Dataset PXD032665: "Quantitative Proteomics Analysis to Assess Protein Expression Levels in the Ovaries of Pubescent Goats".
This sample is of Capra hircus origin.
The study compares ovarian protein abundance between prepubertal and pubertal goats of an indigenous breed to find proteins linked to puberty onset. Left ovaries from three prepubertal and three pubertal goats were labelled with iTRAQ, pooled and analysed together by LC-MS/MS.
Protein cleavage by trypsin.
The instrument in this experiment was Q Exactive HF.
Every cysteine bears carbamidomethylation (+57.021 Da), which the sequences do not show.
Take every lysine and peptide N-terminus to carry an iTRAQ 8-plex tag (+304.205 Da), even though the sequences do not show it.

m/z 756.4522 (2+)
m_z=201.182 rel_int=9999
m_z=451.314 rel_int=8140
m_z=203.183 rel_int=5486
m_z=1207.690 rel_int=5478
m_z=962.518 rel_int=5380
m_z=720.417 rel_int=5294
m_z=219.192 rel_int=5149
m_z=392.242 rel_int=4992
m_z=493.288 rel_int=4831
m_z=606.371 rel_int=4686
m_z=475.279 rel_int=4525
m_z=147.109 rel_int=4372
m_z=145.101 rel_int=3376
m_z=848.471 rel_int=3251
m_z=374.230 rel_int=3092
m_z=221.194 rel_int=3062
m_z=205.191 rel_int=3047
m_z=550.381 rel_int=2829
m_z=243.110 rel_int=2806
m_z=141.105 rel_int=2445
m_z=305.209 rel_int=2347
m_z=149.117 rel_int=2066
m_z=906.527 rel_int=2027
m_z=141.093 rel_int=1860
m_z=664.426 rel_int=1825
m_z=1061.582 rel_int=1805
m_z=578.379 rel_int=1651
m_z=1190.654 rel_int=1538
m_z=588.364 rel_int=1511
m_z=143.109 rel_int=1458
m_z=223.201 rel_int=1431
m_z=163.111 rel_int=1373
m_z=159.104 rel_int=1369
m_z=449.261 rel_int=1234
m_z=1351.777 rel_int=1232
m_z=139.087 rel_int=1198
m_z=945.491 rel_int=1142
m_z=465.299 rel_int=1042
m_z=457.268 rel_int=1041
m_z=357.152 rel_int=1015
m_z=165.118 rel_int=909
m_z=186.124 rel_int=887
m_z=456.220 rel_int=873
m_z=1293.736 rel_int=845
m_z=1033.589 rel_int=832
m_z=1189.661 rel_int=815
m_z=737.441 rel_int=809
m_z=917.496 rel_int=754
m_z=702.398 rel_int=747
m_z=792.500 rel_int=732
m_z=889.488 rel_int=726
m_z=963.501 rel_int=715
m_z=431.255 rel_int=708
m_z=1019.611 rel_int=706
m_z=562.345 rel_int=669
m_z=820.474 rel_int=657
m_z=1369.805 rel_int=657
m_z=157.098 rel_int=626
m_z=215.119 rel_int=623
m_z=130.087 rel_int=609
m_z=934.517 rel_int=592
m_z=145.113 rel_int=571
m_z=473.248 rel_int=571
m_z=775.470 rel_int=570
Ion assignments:
451.314,y1 +K
550.381,y2 +V
664.426,y3 +N
906.527,y5 +NQ
1019.611,y6 +I
392.242,b1 +S
493.288,b2 +T
606.371,b3 +I
720.417,b4 +N
848.471,b5 +Q
962.518,b6 +N
1061.582,b7 +V
889.488,y5-NH3
475.279,b2-H2O
588.364,b3-H2O
702.398,b4-H2O
945.491,b6-NH3
465.299,a2
578.379,a3
820.474,a5
934.517,a6
1033.589,a7
357.152,internal-NQN
456.220,internal-NQNV
305.209,cleaved tag
Best match: STINQNVK
Conf.: 99%
Chemical formula: C51[13C]14H114N18[15N]2O20
Theoretical neutral mass: 1510.8929 Da
Bonds covered: 7 of 7
Cleavage: one end was not made by the enzyme
Order not fixed by the main ion series: none